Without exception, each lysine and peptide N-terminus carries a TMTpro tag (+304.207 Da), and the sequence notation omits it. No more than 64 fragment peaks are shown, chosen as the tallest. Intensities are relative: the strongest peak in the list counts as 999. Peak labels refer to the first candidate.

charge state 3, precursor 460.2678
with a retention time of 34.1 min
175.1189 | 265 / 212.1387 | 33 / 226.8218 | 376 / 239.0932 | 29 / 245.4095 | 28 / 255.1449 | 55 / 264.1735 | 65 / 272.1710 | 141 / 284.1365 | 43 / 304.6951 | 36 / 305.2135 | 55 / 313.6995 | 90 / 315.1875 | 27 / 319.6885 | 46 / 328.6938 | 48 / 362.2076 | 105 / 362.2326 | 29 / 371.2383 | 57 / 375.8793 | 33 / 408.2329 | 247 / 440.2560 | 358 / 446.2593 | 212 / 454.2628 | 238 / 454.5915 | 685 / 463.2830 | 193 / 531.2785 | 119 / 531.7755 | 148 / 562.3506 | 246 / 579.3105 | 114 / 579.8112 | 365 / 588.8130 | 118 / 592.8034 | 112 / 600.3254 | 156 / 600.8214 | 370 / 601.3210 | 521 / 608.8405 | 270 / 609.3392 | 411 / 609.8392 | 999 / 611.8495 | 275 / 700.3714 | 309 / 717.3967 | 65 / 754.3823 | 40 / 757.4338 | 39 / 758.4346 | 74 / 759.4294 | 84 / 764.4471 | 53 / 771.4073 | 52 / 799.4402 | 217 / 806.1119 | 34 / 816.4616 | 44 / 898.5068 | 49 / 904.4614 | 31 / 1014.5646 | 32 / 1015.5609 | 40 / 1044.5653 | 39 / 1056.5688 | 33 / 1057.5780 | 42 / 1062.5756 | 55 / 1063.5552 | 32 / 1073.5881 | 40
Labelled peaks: y1 = 175.1189 | y2 = 272.1710 | y4(2+) = 264.1735 | y5(2+) = 328.6938 | y6 = 771.4073 | b2(2+) = 304.6951 | b3(2+) = 362.2076 | y2-17 = 255.1449 | y5-18(2+) = 319.6885 | y6-17 = 754.3823 | precursor-18(3+) = 454.2628 | precursor-17(3+) = 454.5915 | cleaved tag = 305.2135
Putative IDs:
1. FRDEVRPR - probable
Modifications: only the fixed ones; Chemical formula: C54[13C]7H100N18[15N]2O16; Calculated mass: 1377.7802 Da; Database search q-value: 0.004; Order not fixed by the main ion series: F1-R2, V5-R6

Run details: Proteolysis was carried out with trypsin. MS instrument: Orbitrap Fusion Lumos.